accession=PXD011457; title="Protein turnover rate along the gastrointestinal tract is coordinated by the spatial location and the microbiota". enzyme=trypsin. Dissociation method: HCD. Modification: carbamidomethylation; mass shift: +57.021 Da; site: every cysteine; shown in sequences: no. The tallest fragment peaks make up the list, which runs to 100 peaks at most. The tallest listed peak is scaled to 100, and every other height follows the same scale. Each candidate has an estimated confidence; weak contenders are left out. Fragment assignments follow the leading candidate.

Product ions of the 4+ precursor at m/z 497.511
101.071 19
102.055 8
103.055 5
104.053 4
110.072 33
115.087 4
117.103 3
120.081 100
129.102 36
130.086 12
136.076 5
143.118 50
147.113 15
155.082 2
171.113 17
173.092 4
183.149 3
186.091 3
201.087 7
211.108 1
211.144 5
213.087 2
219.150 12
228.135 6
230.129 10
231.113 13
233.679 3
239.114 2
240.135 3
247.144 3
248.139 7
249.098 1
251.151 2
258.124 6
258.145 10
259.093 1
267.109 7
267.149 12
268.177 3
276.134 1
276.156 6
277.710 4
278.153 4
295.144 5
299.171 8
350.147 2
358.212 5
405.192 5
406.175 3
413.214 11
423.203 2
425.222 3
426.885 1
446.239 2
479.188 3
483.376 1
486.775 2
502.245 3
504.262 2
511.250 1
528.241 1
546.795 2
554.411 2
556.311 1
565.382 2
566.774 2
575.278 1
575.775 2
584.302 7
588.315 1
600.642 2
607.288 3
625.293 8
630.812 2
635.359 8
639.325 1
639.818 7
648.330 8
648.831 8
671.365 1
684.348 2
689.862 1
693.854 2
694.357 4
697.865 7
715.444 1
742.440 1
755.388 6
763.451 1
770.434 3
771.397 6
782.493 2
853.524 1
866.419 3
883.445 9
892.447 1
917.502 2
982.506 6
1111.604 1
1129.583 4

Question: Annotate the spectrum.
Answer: imm Q (101.071), imm E (102.055), imm M (104.053), imm H (110.072), imm F (120.081), y1-H2O (129.102), y1-NH3 (130.086), a2 (143.118), y1 (147.113), b2 (171.113), int PD (213.087), int FV-CO (219.150), int VQ (228.135), int HE-CO (239.114), int FV (247.144), int QF-CO (248.139), int HE-H2O (249.098), y2-H2O (258.145), int HE (267.109), int FF-CO (267.149), int QF (276.134), y2 (276.156), int FF (295.144), b3 (299.171), int PDH (350.147), y3 (413.214), int QFF (423.203), b4 (446.239), int PDHE (479.188), y4 (528.241), y10++ (584.302), y5-H2O (607.288), y5 (625.293), y11-NH3++ (639.818), y11++ (648.330), y11++ 13C (648.831), y12++ (697.865), y13++ (771.397)

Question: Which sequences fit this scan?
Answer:
- AVQFFVQALRMAPDHEK	99%

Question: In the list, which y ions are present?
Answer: y1, y2, y3, y4, y5, y10, y11, y12 and y13.

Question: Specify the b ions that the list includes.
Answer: b2, b3 and b4.

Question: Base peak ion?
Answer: Peak at m/z 120.081, assigned imm F: the immonium ion of phenylalanine.